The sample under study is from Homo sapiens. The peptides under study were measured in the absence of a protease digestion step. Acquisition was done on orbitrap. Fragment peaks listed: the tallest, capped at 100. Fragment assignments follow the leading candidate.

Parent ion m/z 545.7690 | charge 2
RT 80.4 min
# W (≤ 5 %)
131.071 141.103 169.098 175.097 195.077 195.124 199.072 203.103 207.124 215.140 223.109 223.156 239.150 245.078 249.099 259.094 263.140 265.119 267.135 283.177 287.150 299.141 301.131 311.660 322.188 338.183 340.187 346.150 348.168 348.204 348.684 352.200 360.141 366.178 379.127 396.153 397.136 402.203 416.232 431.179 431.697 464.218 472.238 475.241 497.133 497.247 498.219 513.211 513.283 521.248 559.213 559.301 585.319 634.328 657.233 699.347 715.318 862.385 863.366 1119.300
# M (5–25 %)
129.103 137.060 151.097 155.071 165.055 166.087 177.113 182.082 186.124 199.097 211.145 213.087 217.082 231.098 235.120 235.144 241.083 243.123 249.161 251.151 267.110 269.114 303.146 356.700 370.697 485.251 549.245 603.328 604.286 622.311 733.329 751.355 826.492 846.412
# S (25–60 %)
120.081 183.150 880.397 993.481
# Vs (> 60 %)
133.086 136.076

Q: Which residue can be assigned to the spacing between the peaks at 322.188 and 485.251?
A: For a gap of 163.063, the match is tyrosine (Y), with residue mass 163.063.

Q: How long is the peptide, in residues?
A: The peptide has 8 residues.

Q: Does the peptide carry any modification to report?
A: No, none.

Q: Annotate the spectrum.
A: 166.09 is y1; 322.19 is y2; 485.25 is y3; 622.31 is y4; 311.66 is y4^2+; 751.36 is y5; 880.40 is y6; 993.48 is y7; 497.25 is y7^2+; 211.15 is b2; 340.19 is b3; 303.15 is y4-NH3^2+; 862.39 is y6-H2O; 863.37 is y6-NH3; 431.70 is y6-H2O^2+; 183.15 is a2; 231.10 is internal-EE-CO; 241.08 is internal-EE-H2O; 249.10 is internal-EH-H2O; 259.09 is internal-EE; 267.11 is internal-EH; 301.13 is internal-HY; 396.15 is internal-EEH; 559.21 is internal-EEHY; 120.08 is F immonium; 136.08 is Y immonium

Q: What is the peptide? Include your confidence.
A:
#1 PLEEHYRF, probability 99%